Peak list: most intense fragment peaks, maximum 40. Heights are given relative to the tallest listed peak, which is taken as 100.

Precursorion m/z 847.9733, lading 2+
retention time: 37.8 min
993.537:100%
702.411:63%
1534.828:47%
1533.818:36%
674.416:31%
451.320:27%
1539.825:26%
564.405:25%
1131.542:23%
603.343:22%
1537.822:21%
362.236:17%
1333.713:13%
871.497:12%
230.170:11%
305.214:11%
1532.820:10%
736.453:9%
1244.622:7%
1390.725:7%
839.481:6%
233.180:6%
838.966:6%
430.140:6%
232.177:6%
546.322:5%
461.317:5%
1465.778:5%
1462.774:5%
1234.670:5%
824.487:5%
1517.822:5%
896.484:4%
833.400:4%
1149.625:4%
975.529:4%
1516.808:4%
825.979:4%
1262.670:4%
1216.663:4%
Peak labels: [(451.32, "y1 +K[+304.2071]"), (564.41, "y2 +I"), (736.45, "y4 +GD"), (896.48, "y5 +C[+57.0215]"), (993.54, "y6 +P"), (1149.63, "y8 +GV"), (1333.71, "y10 +PS"), (362.24, "b1 +[+304.2071]-G"), (546.32, "b3 +PS"), (603.34, "b4 +G"), (702.41, "b5 +V"), (1131.54, "b9"), (1244.62, "b10 +I"), (975.53, "y6-H2O"), (674.42, "a5"), (838.97, "prec-H2O(2+)"), (430.14, "int PC[+57.0215]GD"), (305.21, "intact tag")]
Hits:
#1 [+304.2071]-GPSGVPC[+57.0215]GDIK[+304.2071]: confident
Mods: a TMTpro tag on the N-terminus, carbamidomethylation on C7 and a TMTpro tag on K11 | Precursor mass error: +0.1 ppm | Explained intensity: 61% | Bonds covered: 8 of 10 | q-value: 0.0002 | Protein match: Metabotropic glutamate receptor 7 (Grm7, Q68ED2) | Location: 61-71 | Protein's organism: Mus musculus

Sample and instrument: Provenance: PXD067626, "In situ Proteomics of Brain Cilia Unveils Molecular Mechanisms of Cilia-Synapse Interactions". Source species: Mus musculus. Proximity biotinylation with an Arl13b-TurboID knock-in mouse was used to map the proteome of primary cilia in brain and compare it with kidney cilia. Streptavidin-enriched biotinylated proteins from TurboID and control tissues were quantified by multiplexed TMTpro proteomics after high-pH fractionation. Proteolysis was carried out with trypsin. Fragmentation by HCD.